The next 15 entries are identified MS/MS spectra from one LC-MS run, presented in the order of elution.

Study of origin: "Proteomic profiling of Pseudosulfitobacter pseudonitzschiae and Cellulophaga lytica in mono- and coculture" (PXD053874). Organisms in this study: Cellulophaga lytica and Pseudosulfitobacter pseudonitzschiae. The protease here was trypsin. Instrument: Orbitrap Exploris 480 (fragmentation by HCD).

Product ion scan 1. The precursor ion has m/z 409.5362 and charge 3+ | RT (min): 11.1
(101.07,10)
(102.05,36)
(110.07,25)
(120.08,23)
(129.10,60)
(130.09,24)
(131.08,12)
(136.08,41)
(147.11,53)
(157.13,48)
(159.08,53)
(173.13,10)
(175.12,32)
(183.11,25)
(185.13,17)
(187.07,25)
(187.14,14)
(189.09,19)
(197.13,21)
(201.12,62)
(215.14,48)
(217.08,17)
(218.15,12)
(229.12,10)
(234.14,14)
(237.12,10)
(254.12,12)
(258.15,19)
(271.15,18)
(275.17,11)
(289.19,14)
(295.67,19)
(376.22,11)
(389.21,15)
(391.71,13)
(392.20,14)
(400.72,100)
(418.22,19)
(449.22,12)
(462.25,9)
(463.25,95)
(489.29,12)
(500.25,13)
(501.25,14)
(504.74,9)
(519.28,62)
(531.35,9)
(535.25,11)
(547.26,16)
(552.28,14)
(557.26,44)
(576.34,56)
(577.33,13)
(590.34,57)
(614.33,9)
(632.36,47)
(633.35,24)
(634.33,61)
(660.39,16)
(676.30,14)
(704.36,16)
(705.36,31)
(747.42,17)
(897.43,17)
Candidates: {"ISESDKDFASK": 0.99}
Formula: C52H83N13O21
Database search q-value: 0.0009
Fragment annotation:
147.11  y1
234.14  y2
897.43  y8
449.22  y8^2
557.26  y10^2
201.12  b2
129.10  y1-H2O
130.09  y1-NH3
504.74  y9-H2O^2
183.11  b2-H2O
173.13  a2
102.05  Imm-E
120.08  Imm-F
Probably co-isolated: NRFEEYNQK (3+), giving b2 271.15, y2 275.17, y3 389.21, b4 547.26, y4 552.28, b5 676.30

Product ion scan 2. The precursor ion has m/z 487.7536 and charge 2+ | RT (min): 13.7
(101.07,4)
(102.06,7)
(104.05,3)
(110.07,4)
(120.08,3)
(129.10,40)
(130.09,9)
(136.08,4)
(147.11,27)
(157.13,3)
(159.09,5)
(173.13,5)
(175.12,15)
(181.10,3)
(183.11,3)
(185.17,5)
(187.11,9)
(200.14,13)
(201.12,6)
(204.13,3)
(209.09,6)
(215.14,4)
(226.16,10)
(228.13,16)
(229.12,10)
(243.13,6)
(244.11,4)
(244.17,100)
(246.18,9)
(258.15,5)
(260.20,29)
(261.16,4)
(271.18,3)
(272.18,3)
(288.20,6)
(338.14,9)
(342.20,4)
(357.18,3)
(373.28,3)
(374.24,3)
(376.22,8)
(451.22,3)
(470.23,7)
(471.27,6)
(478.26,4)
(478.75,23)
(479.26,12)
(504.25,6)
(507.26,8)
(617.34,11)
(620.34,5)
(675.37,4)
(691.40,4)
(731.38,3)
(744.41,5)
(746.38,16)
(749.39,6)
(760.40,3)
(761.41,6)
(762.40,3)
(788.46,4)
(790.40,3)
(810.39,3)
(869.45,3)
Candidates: {"QPELMTQK": 0.99}
Formula: C41H71N11O14S
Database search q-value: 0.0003
Fragment annotation:
147.11  y1
376.22  y3
507.26  y4
620.34  y5
749.39  y6
129.10  y1-H2O
130.09  y1-NH3
258.15  y2-NH3
731.38  y6-H2O
209.09  b2-NH3
338.14  b3-NH3
451.22  b4-NH3
810.39  b7-H2O
101.07  a1
478.75  precursor-H2O^2
102.06  Imm-E
104.05  Imm-M

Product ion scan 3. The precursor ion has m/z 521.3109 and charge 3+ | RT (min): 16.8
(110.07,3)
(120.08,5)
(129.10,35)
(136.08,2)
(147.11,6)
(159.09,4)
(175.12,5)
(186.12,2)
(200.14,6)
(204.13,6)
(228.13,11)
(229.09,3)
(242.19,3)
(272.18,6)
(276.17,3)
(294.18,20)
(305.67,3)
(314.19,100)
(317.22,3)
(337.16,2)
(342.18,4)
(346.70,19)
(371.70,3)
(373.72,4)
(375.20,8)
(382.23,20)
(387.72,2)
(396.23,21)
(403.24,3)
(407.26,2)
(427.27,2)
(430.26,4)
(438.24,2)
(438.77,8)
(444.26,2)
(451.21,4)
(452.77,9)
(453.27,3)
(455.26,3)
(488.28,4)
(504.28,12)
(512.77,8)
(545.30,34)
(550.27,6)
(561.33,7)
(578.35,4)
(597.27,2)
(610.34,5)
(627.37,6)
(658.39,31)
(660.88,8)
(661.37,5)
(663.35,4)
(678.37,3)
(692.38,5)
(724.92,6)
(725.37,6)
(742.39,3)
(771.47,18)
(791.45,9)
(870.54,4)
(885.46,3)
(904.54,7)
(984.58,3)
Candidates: {"LKAQHNVLIGGNIGK": 0.99}
Formula: C69H120N22O19
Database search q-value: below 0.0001
Fragment annotation:
147.11  y1
204.13  y2
317.22  y3
488.28  y5
545.30  y6
658.39  y7
771.47  y8
870.54  y9
984.58  y10
561.33  y11^2
660.88  y13^2
724.92  y14^2
242.19  b2
578.35  b5
692.38  b6
346.70  b6^2
791.45  b7
396.23  b7^2
904.54  b8
452.77  b8^2
129.10  y1-H2O
186.12  y2-H2O
427.27  y9-NH3^2
387.72  b7-NH3^2
444.26  b8-NH3^2
228.13  int. IGG
229.09  int. GGN
337.16  int. AQH
342.18  int. IGGN
451.21  int. AQHN
110.07  Imm-H

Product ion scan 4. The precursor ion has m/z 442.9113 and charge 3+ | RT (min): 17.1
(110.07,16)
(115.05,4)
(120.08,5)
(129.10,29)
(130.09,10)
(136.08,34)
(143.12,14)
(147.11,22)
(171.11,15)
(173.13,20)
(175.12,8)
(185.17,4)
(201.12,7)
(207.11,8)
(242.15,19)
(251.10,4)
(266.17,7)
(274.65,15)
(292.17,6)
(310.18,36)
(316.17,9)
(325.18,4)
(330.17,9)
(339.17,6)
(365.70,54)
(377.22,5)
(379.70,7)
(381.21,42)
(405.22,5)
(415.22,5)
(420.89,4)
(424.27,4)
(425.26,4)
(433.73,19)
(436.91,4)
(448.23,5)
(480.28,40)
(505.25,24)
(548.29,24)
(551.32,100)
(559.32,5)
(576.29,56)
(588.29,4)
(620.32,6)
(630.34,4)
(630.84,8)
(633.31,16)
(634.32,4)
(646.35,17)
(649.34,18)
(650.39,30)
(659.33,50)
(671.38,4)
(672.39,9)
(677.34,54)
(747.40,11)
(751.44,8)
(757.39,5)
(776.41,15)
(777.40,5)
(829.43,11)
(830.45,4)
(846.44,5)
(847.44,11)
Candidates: {"GRAYGATVAVAYK": 0.99}
Formula: C60H95N17O17
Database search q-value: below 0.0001
Fragment annotation:
147.11  y1
310.18  y2
381.21  y3
480.28  y4
551.32  y5
650.39  y6
751.44  y7
448.23  b4
505.25  b5
576.29  b6
677.34  b7
339.17  b7^2
776.41  b8
847.44  b9
129.10  y1-H2O
130.09  y1-NH3
292.17  y2-H2O
548.29  y11-H2O^2
659.33  b7-H2O
330.17  b7-H2O^2
379.70  b8-H2O^2
829.43  b9-H2O
415.22  b9-H2O^2
649.34  a7
436.91  precursor-H2O^3
143.12  int. VA-CO
171.11  int. VA
173.13  int. TV-CO
201.12  int. TV
242.15  int. AVA
405.22  int. AVAY
136.08  Imm-Y

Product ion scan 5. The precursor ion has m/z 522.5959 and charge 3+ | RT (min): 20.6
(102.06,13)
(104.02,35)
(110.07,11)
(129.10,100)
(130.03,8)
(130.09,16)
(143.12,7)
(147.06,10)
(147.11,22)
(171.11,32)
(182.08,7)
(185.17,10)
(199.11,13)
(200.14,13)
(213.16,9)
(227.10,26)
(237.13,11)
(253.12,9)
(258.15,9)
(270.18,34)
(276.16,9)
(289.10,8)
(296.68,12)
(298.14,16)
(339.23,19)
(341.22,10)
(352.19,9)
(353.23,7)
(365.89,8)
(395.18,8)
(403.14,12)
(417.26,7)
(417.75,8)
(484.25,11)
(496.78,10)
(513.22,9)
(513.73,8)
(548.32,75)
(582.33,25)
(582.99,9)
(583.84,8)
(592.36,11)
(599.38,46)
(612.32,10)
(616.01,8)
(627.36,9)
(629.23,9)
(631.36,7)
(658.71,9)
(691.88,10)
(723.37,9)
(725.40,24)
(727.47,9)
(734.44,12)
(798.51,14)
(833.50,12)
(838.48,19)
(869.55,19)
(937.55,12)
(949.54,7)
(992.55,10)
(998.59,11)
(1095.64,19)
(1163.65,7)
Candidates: {"C[+71.0371]NNPEVILQHEAK": 0.90}
Fragment annotation:
147.11  y1
484.25  y4
612.32  y5
725.40  y6
838.48  y7
937.55  y8
1163.65  y10
582.33  y10^2
289.10  b2
403.14  b3
629.23  b5
129.10  y1-H2O
130.09  y1-NH3
200.14  y2-H2O
147.06  a1
102.06  Imm-E
110.07  Imm-H

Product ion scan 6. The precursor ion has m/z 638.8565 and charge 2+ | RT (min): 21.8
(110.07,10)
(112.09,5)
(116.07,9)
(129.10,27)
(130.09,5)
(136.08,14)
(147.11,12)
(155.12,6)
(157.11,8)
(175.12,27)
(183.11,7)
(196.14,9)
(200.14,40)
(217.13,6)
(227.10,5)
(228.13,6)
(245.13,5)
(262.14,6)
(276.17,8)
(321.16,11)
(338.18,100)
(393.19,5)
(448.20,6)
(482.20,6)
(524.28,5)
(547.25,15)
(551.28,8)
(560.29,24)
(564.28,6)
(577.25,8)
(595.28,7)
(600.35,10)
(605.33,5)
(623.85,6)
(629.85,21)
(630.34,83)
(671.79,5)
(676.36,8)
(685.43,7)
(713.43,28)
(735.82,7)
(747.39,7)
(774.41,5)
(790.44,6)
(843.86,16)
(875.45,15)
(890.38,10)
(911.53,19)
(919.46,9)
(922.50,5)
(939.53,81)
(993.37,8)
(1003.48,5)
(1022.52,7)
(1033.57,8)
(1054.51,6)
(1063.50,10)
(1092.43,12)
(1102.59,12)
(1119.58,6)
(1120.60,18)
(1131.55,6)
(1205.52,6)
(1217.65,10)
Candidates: {"RSSGVILPEYR": 0.99}
Formula: C56H93N17O17
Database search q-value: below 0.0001
Fragment annotation:
175.12  y1
338.18  y2
564.28  y4
790.44  y6
1033.57  y9
1120.60  y10
600.35  b6
713.43  b7
939.53  b9
1102.59  b10
157.11  y1-H2O
321.16  y2-NH3
547.25  y4-NH3
922.50  b9-NH3
685.43  a7
911.53  a9
629.85  precursor-H2O^2
630.34  precursor-NH3^2
227.10  int. PE
112.09  Imm-R-NH3
136.08  Imm-Y

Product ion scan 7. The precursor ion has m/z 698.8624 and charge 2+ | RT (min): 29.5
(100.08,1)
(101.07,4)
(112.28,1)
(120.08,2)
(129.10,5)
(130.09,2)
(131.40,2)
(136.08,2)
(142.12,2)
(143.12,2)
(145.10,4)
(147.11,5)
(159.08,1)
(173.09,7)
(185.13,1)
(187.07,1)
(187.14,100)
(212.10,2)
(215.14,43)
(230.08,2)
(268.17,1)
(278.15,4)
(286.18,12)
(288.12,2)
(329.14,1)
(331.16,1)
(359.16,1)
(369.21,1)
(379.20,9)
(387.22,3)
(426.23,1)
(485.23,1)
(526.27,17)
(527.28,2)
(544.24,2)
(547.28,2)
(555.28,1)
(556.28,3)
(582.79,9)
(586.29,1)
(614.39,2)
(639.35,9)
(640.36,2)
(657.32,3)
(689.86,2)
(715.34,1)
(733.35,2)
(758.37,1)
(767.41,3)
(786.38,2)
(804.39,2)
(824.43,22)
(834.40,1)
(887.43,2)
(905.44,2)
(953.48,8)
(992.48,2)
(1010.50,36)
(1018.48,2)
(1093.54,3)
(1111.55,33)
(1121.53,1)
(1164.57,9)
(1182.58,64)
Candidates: {"TIATGEGQIFTMK": 0.99}
Formula: C61H101N15O20S
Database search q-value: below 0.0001
Fragment annotation:
147.11  y1
278.15  y2
379.20  y3
526.27  y4
639.35  y5
767.41  y6
824.43  y7
953.48  y8
1010.50  y9
1111.55  y10
556.28  y10^2
1182.58  y11
215.14  b2
286.18  b3
387.22  b4
758.37  b8
129.10  y1-H2O
130.09  y1-NH3
992.48  y9-H2O
1093.54  y10-H2O
1164.57  y11-H2O
582.79  y11-H2O^2
268.17  b3-H2O
369.21  b4-H2O
426.23  b5-H2O
555.28  b6-H2O
187.14  a2
689.86  precursor-H2O^2
145.10  int. AT-CO
159.08  int. TG
173.09  int. AT
185.13  int. IA
187.07  int. GE
288.12  int. TGE
359.16  int. ATGE
101.07  Imm-Q
120.08  Imm-F

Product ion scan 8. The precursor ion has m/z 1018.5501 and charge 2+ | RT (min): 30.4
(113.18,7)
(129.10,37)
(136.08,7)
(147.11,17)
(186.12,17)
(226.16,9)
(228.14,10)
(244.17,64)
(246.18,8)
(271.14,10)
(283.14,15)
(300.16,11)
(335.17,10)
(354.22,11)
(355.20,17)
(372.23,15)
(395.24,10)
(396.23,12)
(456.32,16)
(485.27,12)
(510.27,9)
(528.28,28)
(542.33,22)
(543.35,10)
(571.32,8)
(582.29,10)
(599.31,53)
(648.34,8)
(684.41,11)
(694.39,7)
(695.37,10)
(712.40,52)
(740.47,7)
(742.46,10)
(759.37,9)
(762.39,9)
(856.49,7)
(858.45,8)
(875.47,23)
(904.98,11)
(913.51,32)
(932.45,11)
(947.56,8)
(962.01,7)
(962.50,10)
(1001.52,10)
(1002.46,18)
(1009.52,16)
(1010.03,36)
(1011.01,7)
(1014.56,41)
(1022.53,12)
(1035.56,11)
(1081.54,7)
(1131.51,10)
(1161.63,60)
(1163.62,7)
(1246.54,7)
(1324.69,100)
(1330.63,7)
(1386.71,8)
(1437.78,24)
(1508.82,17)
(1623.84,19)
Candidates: {"INGKDAIYFTGNSLGLQPK": 0.99}
Formula: C92H146N24O28
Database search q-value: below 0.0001
Fragment annotation:
147.11  y1
244.17  y2
372.23  y3
542.33  y5
856.49  y8
913.51  y9
1014.56  y10
1161.63  y11
1324.69  y12
1437.78  y13
1508.82  y14
1623.84  y15
904.98  y17^2
962.01  y18^2
228.14  b2
528.28  b5
599.31  b6
712.40  b7
875.47  b8
1022.53  b9
129.10  y1-H2O
226.16  y2-H2O
354.22  y3-H2O
355.20  y3-NH3
395.24  b4-H2O
396.23  b4-NH3
510.27  b5-H2O
582.29  b6-NH3
694.39  b7-H2O
695.37  b7-NH3
571.32  a6
684.41  a7
1010.03  precursor-NH3^2
186.12  int. GK
300.16  int. NGK
136.08  Imm-Y
962.50  y18^2+i

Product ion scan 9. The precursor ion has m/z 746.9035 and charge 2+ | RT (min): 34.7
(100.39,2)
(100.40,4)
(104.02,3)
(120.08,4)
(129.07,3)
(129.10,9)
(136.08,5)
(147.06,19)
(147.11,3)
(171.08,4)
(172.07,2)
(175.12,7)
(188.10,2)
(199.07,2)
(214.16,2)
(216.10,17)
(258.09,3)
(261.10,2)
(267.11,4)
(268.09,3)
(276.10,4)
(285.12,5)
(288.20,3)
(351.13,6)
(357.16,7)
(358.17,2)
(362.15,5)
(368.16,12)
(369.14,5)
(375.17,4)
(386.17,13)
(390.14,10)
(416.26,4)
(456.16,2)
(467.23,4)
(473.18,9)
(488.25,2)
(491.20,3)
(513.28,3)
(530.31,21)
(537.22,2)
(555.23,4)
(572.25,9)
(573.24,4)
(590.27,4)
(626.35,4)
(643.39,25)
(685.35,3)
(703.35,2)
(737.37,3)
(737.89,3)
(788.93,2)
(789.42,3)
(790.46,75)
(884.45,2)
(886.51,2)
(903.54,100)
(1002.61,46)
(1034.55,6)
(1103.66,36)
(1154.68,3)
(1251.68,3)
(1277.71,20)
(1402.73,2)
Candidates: {"TNC[+71.0371]TVIFINQLR": 0.90}
Fragment annotation:
175.12  y1
288.20  y2
416.26  y3
530.31  y4
643.39  y5
790.46  y6
903.54  y7
1002.61  y8
1103.66  y9
1277.71  y10
216.10  b2
390.14  b3
491.20  b4
590.27  b5
703.35  b6
513.28  y4-NH3
886.51  y7-NH3
199.07  b2-NH3
473.18  b4-H2O
572.25  b5-H2O
188.10  a2
362.15  a3
258.09  int. C[+71.0371]T-H2O
276.10  int. C[+71.0371]T
357.16  int. C[+71.0371]TV-H2O
375.17  int. C[+71.0371]TV
488.25  int. C[+71.0371]TVI
120.08  Imm-F

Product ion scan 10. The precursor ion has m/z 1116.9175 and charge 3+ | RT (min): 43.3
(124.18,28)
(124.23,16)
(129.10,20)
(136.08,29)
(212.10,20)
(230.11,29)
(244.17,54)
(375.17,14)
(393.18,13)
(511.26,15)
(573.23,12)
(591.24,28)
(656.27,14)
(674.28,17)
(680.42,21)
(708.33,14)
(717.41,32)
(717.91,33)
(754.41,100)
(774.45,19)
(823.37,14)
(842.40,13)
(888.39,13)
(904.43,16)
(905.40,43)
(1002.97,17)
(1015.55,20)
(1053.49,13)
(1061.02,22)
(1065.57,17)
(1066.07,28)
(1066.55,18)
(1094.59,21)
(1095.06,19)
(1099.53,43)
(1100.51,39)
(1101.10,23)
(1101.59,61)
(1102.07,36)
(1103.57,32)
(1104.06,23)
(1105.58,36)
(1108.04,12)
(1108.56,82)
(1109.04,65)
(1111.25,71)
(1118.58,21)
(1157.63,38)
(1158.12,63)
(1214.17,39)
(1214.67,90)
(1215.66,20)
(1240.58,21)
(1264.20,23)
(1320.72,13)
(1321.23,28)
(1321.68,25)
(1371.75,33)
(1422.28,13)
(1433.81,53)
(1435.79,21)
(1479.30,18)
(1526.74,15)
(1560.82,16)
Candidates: {"QTYNTTNVIIATGFYDIPNKLNIPGENLPK": 0.90}
Formula: C152H238N38O47
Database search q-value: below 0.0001
Fragment annotation:
244.17  y2
754.41  y7
1433.81  y13
717.41  y13^2
1065.57  y19^2
1157.63  y21^2
1214.17  y22^2
1320.72  y24^2
230.11  b2
393.18  b3
823.37  b7
129.10  y1-H2O
212.10  b2-H2O
375.17  b3-H2O
591.24  b5-NH3
904.43  b8-H2O
905.40  b8-NH3
1111.25  precursor-NH3^3
511.26  int. PGENL
136.08  Imm-Y
717.91  y13^2+i
1066.07  y19^2+i
1158.12  y21^2+i
1214.67  y22^2+i
1321.23  y24^2+i

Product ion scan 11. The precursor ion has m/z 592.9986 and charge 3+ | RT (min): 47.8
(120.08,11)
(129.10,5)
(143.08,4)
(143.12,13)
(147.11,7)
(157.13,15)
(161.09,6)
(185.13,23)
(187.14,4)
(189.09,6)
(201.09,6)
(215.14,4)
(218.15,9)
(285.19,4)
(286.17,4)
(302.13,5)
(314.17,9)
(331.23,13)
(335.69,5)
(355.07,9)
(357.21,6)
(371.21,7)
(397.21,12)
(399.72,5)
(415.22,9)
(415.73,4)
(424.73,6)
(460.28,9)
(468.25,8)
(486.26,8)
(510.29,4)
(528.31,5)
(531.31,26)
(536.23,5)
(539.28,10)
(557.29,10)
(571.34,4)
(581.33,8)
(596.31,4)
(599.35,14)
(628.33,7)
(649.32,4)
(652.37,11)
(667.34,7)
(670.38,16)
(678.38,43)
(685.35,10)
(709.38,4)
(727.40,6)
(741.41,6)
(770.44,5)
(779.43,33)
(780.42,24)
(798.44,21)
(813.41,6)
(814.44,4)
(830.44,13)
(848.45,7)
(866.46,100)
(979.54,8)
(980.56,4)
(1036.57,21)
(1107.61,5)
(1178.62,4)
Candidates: {"IAETLAAAGISTFAELAK": 0.99}
Formula: C80H133N19O26
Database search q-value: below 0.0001
Fragment annotation:
147.11  y1
218.15  y2
331.23  y3
460.28  y4
531.31  y5
678.38  y6
779.43  y7
866.46  y8
979.54  y9
1036.57  y10
1107.61  y11
185.13  b2
314.17  b3
415.22  b4
528.31  b5
599.35  b6
670.38  b7
741.41  b8
798.44  b9
129.10  y1-H2O
848.45  y8-H2O
424.73  y8-H2O^2
397.21  b4-H2O
510.29  b5-H2O
581.33  b6-H2O
652.37  b7-H2O
780.42  b9-H2O
157.13  a2
286.17  a3
571.34  a6
770.44  a9
143.08  int. AA
161.09  int. ST-CO
187.14  int. TL-CO
189.09  int. ST
201.09  int. AE
215.14  int. TL
302.13  int. AET
357.21  int. TLAA
120.08  Imm-F

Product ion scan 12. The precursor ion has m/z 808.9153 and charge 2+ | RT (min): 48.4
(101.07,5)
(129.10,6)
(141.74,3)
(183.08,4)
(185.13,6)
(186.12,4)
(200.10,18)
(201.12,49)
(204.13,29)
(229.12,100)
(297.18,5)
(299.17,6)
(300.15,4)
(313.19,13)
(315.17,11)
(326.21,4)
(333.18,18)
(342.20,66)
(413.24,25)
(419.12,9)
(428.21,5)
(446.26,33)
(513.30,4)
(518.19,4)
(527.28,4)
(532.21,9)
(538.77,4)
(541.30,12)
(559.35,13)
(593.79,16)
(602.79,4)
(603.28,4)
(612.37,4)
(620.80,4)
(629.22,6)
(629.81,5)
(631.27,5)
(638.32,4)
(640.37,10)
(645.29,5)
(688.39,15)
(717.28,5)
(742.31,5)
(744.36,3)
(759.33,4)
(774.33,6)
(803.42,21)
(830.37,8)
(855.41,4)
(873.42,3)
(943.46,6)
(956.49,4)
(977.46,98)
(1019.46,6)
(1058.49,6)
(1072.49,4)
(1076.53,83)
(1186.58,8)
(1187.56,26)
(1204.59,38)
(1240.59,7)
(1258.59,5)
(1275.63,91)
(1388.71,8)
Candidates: {"DLIAQVC[+71.0371]DEILEGK": 0.90}
Fragment annotation:
204.13  y2
333.18  y3
446.26  y4
559.35  y5
688.39  y6
803.42  y7
977.46  y8
1076.53  y9
538.77  y9^2
1204.59  y10
602.79  y10^2
1275.63  y11
638.32  y11^2
1388.71  y12
229.12  b2
342.20  b3
413.24  b4
541.30  b5
640.37  b6
129.10  y1-H2O
186.12  y2-H2O
315.17  y3-H2O
1186.58  y10-H2O
1187.56  y10-NH3
593.79  y10-H2O^2
1258.59  y11-NH3
629.81  y11-NH3^2
201.12  a2
513.30  a5
612.37  a6
185.13  int. IA
200.10  int. AQ
299.17  int. AQV
300.15  int. LEG
313.19  int. IAQ
419.12  int. C[+71.0371]DE
518.19  int. VC[+71.0371]DE
532.21  int. C[+71.0371]DEI
101.07  Imm-Q

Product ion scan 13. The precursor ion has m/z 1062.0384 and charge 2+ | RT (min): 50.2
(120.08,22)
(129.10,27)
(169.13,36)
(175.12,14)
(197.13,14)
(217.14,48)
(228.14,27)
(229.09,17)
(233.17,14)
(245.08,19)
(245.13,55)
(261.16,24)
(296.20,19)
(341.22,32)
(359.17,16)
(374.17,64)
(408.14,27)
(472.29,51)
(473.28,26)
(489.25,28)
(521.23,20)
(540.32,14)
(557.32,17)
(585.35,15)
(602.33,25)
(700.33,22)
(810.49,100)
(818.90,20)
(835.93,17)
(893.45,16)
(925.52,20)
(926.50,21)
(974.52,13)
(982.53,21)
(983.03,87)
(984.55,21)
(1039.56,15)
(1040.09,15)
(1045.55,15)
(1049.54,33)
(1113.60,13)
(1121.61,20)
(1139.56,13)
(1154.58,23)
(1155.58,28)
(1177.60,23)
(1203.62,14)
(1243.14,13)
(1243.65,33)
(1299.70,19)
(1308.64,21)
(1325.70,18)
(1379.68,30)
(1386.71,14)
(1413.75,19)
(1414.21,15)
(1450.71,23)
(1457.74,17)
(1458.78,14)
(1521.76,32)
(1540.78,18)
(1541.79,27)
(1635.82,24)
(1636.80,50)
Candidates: {"LFNNIAAAMQGVSM[Oxidation]EIIER": 0.99}
Formula: C91H151N25O29S2
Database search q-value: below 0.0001
Fragment annotation:
175.12  y1
893.45  y7
1049.54  y9
1177.60  y10
1308.64  y11
1379.68  y12
1450.71  y13
1521.76  y14
261.16  b2
489.25  b4
602.33  b5
974.52  y8-H2O
1113.60  y10-CH4SO
1386.71  y13-CH4SO
233.17  a2
120.08  Imm-F
Probably co-isolated: LMLNLLDEYIPVVKGSEINDDPLQPISR (3+), giving y4 472.29, b5 585.35, y7 810.49, y8 925.52, y14 1540.78

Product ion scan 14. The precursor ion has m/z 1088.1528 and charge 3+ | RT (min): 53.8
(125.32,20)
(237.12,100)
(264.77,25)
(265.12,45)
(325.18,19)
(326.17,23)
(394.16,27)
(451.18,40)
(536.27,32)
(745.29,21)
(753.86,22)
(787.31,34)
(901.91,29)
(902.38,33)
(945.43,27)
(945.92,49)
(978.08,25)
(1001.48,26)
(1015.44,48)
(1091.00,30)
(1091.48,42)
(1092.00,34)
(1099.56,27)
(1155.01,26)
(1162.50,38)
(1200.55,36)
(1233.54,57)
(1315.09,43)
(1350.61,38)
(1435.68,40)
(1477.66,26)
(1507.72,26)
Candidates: {"TYEGLANDFAYQSPIDIMAFLDNHDMDR": 0.90}
Formula: C143H208N36O48S2
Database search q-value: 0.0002
Fragment annotation:
787.31  y6
1015.44  y8
1162.50  y9
1233.54  y10
1477.66  y12
901.91  y15^2
945.43  y16^2
1091.00  y18^2
265.12  b2
394.16  b3
451.18  b4
237.12  a2
326.17  int. PID

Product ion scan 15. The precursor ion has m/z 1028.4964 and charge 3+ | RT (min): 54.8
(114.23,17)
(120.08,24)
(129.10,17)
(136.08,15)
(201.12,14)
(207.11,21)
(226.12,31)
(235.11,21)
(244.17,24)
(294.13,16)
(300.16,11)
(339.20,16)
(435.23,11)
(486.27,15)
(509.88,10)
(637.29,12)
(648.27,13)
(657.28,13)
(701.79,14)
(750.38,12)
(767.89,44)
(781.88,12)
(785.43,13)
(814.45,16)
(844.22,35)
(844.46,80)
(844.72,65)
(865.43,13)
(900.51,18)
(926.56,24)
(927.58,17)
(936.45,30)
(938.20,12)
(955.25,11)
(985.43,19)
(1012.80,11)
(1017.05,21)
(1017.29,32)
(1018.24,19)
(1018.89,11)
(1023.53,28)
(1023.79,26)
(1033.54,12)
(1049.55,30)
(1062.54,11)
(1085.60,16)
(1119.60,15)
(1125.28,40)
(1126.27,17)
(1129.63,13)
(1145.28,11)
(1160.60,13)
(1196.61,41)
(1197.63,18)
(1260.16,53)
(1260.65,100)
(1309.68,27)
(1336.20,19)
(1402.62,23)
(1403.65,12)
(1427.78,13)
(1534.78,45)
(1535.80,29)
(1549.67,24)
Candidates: {"YPHGC[+71.0371]VEQTTSGAFPQLFLADIFDMPK": 0.90}
Fragment annotation:
244.17  y2
750.38  y6
865.43  y7
936.45  y8
1049.55  y9
1196.61  y10
1309.68  y11
1534.78  y13
767.89  y13^2
985.43  b8
1402.62  b13
701.79  b13^2
1549.67  b14
129.10  y1-H2O
1403.65  y25-NH3^2
657.28  b12-H2O^2
300.16  int. LAD
339.20  int. PQL
486.27  int. FPQL
120.08  Imm-F
136.08  Imm-Y